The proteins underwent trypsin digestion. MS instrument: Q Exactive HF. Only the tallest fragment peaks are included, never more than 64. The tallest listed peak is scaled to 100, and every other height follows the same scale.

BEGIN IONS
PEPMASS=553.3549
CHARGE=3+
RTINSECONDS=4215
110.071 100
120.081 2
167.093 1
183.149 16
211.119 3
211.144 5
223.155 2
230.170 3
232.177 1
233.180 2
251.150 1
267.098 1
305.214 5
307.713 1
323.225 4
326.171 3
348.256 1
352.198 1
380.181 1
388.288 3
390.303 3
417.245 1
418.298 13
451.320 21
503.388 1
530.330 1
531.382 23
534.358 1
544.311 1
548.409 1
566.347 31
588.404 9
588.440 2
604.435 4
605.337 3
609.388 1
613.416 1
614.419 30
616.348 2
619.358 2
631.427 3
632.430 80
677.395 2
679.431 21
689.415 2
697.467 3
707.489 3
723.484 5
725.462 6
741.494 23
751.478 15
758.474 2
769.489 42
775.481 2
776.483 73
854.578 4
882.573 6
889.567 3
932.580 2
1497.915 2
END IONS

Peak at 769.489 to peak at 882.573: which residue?
Between the peaks lies a gap of 113.084, matching leucine or isoleucine (L/I), for which the residue mass is 113.084.

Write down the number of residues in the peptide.
The peptide is 9 residues long.

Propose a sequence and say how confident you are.
1) [TMTpro]-LLTHLPLDK[TMTpro], 99%

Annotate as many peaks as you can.
451.320: y1 | 566.347: y2 | 679.431: y3 | 776.483: y4 | 889.567: y5 | 418.298: b1 | 531.382: b2 | 632.430: b3 | 769.489: b4 | 882.573: b5 | 758.474: y4-H2O | 614.419: b3-H2O | 751.478: b4-H2O | 390.303: a1 | 503.388: a2 | 604.435: a3 | 741.494: a4 | 854.578: a5 | 183.149: internal-LP-CO | 211.144: internal-LP | 223.155: internal-HL-CO | 251.150: internal-HL | 326.171: internal-PLD | 352.198: internal-LTH | 110.071: imm. H | 305.214: tag ion

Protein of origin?
FRY like transcription coactivator (Fryl, D3ZQY4), residues 2141 to 2149 (not unique: other genes encoding it, 1).

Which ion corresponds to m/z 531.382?
m/z 531.382, ion b2, the first 2 residues (LL), charge 1+.